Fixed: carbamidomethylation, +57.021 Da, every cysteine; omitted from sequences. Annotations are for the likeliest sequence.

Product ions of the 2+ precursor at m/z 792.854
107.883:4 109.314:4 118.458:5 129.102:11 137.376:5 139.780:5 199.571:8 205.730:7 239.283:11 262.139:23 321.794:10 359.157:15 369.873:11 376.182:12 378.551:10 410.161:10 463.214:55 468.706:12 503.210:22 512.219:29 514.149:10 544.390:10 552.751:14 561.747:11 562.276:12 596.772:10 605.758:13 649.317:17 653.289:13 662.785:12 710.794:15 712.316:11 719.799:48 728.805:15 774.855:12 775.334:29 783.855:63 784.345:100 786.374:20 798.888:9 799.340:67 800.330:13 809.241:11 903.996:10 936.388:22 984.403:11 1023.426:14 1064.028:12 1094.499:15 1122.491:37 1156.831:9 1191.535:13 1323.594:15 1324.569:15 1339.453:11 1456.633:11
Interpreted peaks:
| m/z | ion |
|---|---|
| 262.14 | y2 +DK |
| 376.18 | y3 +N |
| 463.21 | y4 +S |
| 562.28 | y5 +V |
| 649.32 | y6 +S |
| 786.37 | y7 +H |
| 799.34 | b6 |
| 936.39 | b7 +H |
| 468.71 | b7²⁺ |
| 1023.43 | b8 +S |
| 512.22 | b8²⁺ |
| 1122.49 | b9 +V |
| 561.75 | b9²⁺ |
| 1323.59 | b11 +SN |
| 719.80 | b12²⁺ +D |
| 129.10 | y1-H2O |
| 359.16 | y3-NH3 |
| 503.21 | b8-H2O²⁺ |
| 552.75 | b9-H2O²⁺ |
| 1191.54 | b10-H2O |
| 653.29 | b11-H2O²⁺ |
| 710.79 | b12-H2O²⁺ |
| 1094.50 | a9 |
| 783.86 | precursor-H2O²⁺ |
| 784.35 | precursor-NH3²⁺ |
ID: NSYRYDHSVSNDK
Reliability: secure, 99%
Modified residues: none; Monoisotopic mass: 1583.6964 Da; Explained intensity: 68%; Bond coverage: 7 of 12; Observed mass: 1583.693 Da; Stretches of unproven order: N1-D6

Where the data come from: The sample: run type: standard. Spectra were acquired by HCD fragmentation. Sample: chemically synthesised peptides.